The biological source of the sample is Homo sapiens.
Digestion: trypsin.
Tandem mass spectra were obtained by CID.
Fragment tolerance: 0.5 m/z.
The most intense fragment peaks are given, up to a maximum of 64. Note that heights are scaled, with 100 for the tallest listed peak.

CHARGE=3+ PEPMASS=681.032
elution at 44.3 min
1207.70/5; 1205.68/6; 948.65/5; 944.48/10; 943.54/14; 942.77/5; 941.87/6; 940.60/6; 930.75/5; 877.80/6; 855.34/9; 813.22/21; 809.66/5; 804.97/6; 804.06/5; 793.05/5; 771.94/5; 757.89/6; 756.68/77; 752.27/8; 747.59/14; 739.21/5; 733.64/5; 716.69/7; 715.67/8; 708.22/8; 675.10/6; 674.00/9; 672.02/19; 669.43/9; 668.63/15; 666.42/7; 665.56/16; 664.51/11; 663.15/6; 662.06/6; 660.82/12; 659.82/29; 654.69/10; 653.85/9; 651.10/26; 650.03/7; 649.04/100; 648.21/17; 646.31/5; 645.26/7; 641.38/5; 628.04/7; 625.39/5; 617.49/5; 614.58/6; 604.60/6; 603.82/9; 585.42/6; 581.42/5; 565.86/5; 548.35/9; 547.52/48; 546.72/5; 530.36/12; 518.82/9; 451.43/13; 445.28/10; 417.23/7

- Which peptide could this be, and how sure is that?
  {"TGEEIFGTIGM(+15.99)RPNAK(+304.21)": "99%"}

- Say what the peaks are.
  451.43 y1 +K(+304.21)
733.64 y4 +PNA
445.28 y5^2 +R
518.82 y6^2 +M(+15.99)
547.52 y7^2 +G
603.82 y8^2 +I
756.68 y11^2 +FGT
813.22 y12^2 +I
417.23 b4
530.36 b5 +I
948.65 b9
674.00 y10-H2O^2
747.59 y11-H2O^2
654.69 y9^2 or b12^2